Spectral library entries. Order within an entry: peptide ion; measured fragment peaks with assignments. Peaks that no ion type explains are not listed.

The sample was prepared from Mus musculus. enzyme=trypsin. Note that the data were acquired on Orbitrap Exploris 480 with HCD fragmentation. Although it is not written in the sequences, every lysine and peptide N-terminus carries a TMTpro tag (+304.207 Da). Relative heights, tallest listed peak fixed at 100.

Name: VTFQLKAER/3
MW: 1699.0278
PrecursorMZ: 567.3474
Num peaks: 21
120.080 48 imm. F
158.092 11 y1-17
175.118 100 y1
305.212 33 tag ion
375.197 15 y3
376.287 21 a1
404.280 38 b1
505.328 51 b2
598.356 16 y7^2+
648.881 18 y8^2+
652.399 24 b3
663.423 13 b6^2+
698.942 11 b7^2+
752.459 11 a4
780.456 44 b4
893.537 14 b5
903.554 11 y5-17
920.581 16 y5
1048.637 18 y6
1195.706 23 y7
1296.756 49 y8
Posterior probability: 0.99

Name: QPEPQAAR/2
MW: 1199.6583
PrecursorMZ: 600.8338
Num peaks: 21
158.092 8 y1-17
175.118 33 y1
229.128 4 y2-17
246.155 4 y2
297.154 15 internal PQA
300.165 4 y3-17
305.213 14 tag ion
317.192 5 y3
368.191 12 internal PQAA
405.276 20 a1
433.271 61 b1
452.212 8 internal PEPQ
523.248 6 internal PEPQA
525.275 30 y5-17
542.302 100 y5
594.285 5 internal PEPQAA
631.370 8 a3
659.365 44 b3
751.370 13 y7-17
768.396 69 y7
884.476 4 b5
Posterior probability: 0.99

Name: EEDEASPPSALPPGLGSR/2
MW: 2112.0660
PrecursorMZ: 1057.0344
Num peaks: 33
175.118 17 y1
305.213 8 tag ion
434.255 25 b1
466.263 11 internal PPSAL
526.297 5 y11^2+
563.296 14 b2
586.329 12 y6
665.371 5 y7-18
666.352 48 y7-17
678.324 40 b3
683.380 100 y7
779.372 9 a4
796.462 15 y8
807.365 34 b4
850.408 10 a5
878.401 36 b5
937.440 19 a6
947.425 13 b6-18
965.433 68 b6
1048.027 7 prec-18^2+
1051.584 14 y11
1131.617 7 y12-17
1148.636 87 y12
1235.669 30 y13
1306.703 29 y14
1317.605 14 b10
1417.743 8 y15-18
1430.692 19 b11
1435.746 39 y15
1533.753 7 y16-17
1550.773 13 y16
1661.803 5 y17-18
1679.818 14 y17
Posterior probability: 0.99

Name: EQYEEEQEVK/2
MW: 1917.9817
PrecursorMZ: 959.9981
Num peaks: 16
305.213 46 tag ion
406.260 39 a1
434.255 91 b1
451.318 100 y1
562.313 89 b2
679.428 58 y3
697.382 27 a3
725.377 56 b3
807.487 43 y4
854.417 67 b4
983.464 62 b5
1112.504 82 b6
1212.561 28 a7
1240.561 81 b7
1468.677 39 b9
1485.728 24 y9
Posterior probability: 0.99